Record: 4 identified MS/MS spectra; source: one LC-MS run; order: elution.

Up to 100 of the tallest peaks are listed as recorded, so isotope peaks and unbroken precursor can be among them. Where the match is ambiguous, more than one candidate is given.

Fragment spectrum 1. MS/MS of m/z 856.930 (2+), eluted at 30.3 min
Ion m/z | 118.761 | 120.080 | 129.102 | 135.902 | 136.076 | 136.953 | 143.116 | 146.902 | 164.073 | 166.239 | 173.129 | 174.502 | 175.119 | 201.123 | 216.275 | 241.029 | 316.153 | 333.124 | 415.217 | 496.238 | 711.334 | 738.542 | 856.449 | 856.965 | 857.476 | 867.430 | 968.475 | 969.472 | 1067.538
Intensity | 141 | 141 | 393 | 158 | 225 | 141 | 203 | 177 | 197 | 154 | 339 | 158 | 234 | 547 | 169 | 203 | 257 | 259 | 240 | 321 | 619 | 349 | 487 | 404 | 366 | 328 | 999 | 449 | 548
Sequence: SLIANM[+15.9949]VTGVSQGYEK
Certainty: highly likely
Annotation: 129.102 [y1-H2O], 136.076 [imm Y], 173.129 [a2], 201.123 [b2], 333.124 [internal-ANM[+15.9949]], 496.238 [y4], 711.334 [y6], 867.430 [y8], 968.475 [y9], 969.472 [y9 iso1], 1067.538 [y10]

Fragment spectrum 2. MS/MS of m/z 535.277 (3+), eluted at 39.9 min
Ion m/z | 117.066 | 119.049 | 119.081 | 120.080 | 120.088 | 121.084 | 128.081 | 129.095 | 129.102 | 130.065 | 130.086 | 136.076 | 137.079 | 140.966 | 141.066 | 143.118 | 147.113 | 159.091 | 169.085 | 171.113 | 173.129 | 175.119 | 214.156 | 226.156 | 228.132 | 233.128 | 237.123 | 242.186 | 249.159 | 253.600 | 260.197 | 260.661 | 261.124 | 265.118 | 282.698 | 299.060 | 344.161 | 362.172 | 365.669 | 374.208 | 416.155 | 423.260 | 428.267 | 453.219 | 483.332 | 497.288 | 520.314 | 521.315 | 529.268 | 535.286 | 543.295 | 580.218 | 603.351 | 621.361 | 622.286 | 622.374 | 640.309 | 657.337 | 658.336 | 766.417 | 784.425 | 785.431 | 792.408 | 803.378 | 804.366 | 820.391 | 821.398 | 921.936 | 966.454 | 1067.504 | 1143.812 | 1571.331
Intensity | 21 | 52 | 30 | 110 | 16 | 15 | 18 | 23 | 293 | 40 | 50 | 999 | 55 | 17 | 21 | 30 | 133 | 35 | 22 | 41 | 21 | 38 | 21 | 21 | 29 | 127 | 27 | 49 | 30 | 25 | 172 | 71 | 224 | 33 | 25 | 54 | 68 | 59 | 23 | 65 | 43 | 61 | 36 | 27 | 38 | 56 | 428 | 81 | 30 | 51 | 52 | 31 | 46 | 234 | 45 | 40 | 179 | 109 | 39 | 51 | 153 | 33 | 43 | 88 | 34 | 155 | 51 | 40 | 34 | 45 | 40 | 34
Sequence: KLWDNYYTPYIK
Certainty: almost certain
Annotation: 129.102 [y1-H2O], 130.086 [y1-NH3], 136.076 [imm Y], 137.079 [imm Y iso1], 147.113 [y1], 159.091 [imm W], 233.128 [internal-PY-CO], 237.123 [internal-YT-CO], 242.186 [b2], 260.197 [y2], 260.661 [y4++], 261.124 [internal-PY], 265.118 [internal-YT], 344.161 [internal-YTP-H2O], 362.172 [internal-YTP], 374.208 [internal-PYI], 416.155 [internal-WDN], 423.260 [y3], 428.267 [b3], 520.314 [y4], 521.315 [y4 iso1], 529.268 [parent-H2O+++], 543.295 [b4], 603.351 [y5-H2O], 621.361 [y5], 640.309 [b5-NH3], 657.337 [b5], 658.336 [b5 iso1], 766.417 [y6-H2O], 784.425 [y6], 785.431 [y6 iso1], 792.408 [a6], 803.378 [b6-NH3], 820.391 [b6], 821.398 [b6 iso1]

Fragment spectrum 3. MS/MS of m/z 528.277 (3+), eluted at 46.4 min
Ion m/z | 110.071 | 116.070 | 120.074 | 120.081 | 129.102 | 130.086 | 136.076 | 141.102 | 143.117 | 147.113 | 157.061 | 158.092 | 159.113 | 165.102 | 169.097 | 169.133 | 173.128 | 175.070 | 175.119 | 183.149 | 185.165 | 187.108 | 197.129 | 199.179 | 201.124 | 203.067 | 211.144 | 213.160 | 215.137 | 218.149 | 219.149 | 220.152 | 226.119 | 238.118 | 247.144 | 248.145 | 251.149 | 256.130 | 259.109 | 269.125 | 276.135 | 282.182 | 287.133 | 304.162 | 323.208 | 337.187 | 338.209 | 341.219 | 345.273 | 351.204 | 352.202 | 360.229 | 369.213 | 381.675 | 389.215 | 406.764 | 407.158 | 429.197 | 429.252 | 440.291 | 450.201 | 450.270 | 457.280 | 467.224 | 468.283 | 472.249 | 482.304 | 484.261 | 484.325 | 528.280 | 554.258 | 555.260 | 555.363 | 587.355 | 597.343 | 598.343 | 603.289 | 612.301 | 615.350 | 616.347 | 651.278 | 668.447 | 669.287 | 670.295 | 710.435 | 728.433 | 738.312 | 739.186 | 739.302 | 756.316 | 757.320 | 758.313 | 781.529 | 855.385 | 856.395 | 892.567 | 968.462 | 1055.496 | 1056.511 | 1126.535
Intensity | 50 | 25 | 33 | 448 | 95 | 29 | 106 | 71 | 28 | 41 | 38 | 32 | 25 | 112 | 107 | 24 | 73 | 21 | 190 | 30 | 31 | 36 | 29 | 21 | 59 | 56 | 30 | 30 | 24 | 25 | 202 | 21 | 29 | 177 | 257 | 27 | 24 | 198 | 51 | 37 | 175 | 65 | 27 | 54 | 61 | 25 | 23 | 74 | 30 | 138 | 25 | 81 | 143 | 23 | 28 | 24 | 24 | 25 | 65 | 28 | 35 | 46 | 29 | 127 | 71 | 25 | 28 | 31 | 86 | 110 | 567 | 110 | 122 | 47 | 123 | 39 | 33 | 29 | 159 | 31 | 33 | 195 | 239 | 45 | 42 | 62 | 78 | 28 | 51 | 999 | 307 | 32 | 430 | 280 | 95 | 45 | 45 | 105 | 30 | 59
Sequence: VFIPASLVSDSYER
Certainty: almost certain
Annotation: 120.081 [imm F], 136.076 [imm Y], 141.102 [internal-PA-CO], 158.092 [y1-NH3], 159.113 [internal-VS-CO], 169.097 [internal-PA], 173.128 [internal-SL-CO], 175.070 [internal-SD-CO], 175.119 [y1], 183.149 [internal-IP-CO], 185.165 [internal-LV-CO], 187.108 [internal-VS], 201.124 [internal-SL], 203.067 [internal-SD], 211.144 [internal-IP], 213.160 [internal-LV], 219.149 [a2], 220.152 [a2 iso1], 238.118 [internal-PAS-H2O], 247.144 [b2], 248.145 [b2 iso1], 256.130 [internal-PAS], 282.182 [internal-IPA], 287.133 [y2-NH3], 304.162 [y2], 360.229 [b3], 369.213 [internal-IPAS], 429.252 [internal-FIPA], 450.201 [y3-NH3], 457.280 [b4], 467.224 [y3], 468.283 [internal-PASLV], 554.258 [y4], 555.260 [y4 iso1], 587.355 [a6], 597.343 [b6-H2O], 598.343 [b6-H2O iso1], 603.289 [y11-H2O++], 612.301 [y11++], 615.350 [b6], 651.278 [y5-H2O], 669.287 [y5], 670.295 [y5 iso1], 728.433 [b7], 738.312 [y6-H2O], 756.316 [y6], 757.320 [y6 iso1], 855.385 [y7], 856.395 [y7 iso1], 968.462 [y8], 1055.496 [y9], 1126.535 [y10]
Likely co-fragmented peptide: FQLLAPIVR (2+), giving 276.135 [b2], 389.215 [b3], 484.325 [y4], 555.363 [y5], 668.447 [y6], 781.529 [y7]

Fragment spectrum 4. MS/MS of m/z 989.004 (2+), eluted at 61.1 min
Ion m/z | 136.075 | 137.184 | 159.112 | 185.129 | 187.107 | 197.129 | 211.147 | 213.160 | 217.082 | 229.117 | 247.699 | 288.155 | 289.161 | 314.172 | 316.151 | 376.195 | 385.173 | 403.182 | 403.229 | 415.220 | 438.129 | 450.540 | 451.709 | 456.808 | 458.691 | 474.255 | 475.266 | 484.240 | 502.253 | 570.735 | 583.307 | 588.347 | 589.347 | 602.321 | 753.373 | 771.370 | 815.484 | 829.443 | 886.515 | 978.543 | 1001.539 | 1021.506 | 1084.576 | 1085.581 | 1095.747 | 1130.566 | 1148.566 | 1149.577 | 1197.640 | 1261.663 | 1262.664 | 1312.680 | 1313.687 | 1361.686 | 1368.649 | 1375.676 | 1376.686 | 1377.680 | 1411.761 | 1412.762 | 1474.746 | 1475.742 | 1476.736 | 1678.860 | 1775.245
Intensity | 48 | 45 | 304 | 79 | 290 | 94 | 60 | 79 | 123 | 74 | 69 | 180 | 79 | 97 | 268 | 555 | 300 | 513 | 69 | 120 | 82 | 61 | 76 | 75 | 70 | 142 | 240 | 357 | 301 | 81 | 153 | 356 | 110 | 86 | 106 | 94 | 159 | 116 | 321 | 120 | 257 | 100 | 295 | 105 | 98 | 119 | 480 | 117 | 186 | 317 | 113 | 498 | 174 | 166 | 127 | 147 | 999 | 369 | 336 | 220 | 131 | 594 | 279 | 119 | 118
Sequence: SVTDVVDIM[+15.9949]DANILVSGGR
Certainty: almost certain
Annotation: 159.112 [a2], 187.107 [b2], 213.160 [internal-LV], 217.082 [internal-TD], 229.117 [internal-DI], 288.155 [b3], 289.161 [b3 iso1], 314.172 [internal-DVV], 316.151 [internal-VTD], 376.195 [y4], 385.173 [b4-H2O], 403.182 [b4], 415.220 [internal-VTDV], 474.255 [a5], 475.266 [y5], 484.240 [b5-H2O], 502.253 [b5], 583.307 [b6-H2O], 588.347 [y6], 589.347 [y6 iso1], 815.484 [y8], 829.443 [b8], 886.515 [y9], 1001.539 [y10], 1084.576 [y11-CH4SO], 1085.581 [y11-CH4SO iso1], 1130.566 [y11-H2O], 1148.566 [y11], 1149.577 [y11 iso1], 1261.663 [y12], 1262.664 [y12 iso1], 1312.680 [y13-CH4SO], 1313.687 [y13-CH4SO iso1], 1376.686 [y13], 1377.680 [y13 iso1], 1411.761 [y14-CH4SO], 1412.762 [y14-CH4SO iso1], 1475.742 [y14], 1476.736 [y14 iso1]

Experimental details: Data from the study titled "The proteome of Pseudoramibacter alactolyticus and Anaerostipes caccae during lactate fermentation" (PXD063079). Organisms in this study: Anaerostipes caccae and Pseudoramibacter alactolyticus. Sample conditions: material: cells; time: mid-exponential phase. The enzyme used for digestion was trypsin. Acquired on Q Exactive with HCD.